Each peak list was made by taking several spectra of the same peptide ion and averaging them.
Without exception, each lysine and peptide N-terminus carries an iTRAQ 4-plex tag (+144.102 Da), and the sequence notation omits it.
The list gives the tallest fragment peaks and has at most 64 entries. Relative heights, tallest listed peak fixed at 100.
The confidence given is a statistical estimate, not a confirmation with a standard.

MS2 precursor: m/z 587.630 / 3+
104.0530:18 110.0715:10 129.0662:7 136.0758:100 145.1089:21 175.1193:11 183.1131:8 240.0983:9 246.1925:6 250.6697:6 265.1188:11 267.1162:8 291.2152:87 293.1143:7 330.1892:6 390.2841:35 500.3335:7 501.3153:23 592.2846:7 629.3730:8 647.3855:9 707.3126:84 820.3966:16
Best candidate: ANDFDLMYEQVK
Conf.: 99%
Formula: C73[13C]6H121N17[15N]2O24S
Matched peaks:
104.05  immonium M
136.08  immonium Y
145.11  intact tag
265.12  int. YE-CO
291.22  y(1)
293.11  int. YE
330.19  b(2)
390.28  y(2)
500.33  y(3)-H2O
501.32  y(3)-NH3
592.28  b(4)
629.37  y(4)-H2O
647.39  y(4)
707.31  b(5)
820.40  b(6)

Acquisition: Species sampled: Arabidopsis thaliana. Fragmentation was carried out by HCD.